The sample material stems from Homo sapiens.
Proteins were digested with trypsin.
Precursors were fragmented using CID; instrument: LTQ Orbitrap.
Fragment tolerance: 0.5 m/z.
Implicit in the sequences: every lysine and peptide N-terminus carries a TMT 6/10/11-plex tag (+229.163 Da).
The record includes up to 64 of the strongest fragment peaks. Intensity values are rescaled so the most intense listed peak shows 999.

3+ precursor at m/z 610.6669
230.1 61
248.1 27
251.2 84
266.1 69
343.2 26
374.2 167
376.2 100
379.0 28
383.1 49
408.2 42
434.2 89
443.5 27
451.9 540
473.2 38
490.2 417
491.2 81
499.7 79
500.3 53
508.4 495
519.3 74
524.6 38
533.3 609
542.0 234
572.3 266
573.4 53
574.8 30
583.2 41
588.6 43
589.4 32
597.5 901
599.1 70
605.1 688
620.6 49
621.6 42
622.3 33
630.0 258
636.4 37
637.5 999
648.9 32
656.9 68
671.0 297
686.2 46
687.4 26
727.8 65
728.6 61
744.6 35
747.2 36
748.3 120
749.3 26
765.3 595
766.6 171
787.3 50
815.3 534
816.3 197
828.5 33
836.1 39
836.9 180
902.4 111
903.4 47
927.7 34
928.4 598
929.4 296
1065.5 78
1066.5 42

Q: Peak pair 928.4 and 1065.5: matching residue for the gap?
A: Gap: 137.1 | Match: histidine (H) | Residue mass: 137.1

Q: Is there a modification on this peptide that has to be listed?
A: None to report.

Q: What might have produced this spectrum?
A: INDNEIHQFNK
Match confidence: 99%
Lower-ranked matches: nothing close

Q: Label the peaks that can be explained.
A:
b(1): 343.2
y(1): 376.2
y(4)^2: 383.1
b(5)^2: 408.2
y(5)^2: 451.9
y(2)-17: 473.2
y(2): 490.2
y(2) M+1: 491.2
y(6)^2: 508.4
b(7)^2: 533.3
b(3): 572.3
b(3) M+1: 573.4
b(8)^2: 597.5
y(8)^2: 630.0
b(9)^2: 671.0
b(10)^2: 727.8
y(10)^2: 744.6
y(4)-17: 748.3
y(4)-17 M+1: 749.3
y(4): 765.3
b(5): 815.3
b(5) M+1: 816.3
y(5): 902.4
y(5) M+1: 903.4
b(6): 928.4
b(6) M+1: 929.4
b(7): 1065.5
b(7) M+1: 1066.5

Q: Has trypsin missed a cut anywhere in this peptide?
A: No, none.

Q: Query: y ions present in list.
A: y1, y2, y4, y5, y6, y8 and y10.

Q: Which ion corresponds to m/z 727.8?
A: The ion b(10)^2 accounts for m/z 727.8: the first 10 residues (INDNEIHQFN), charge 2+.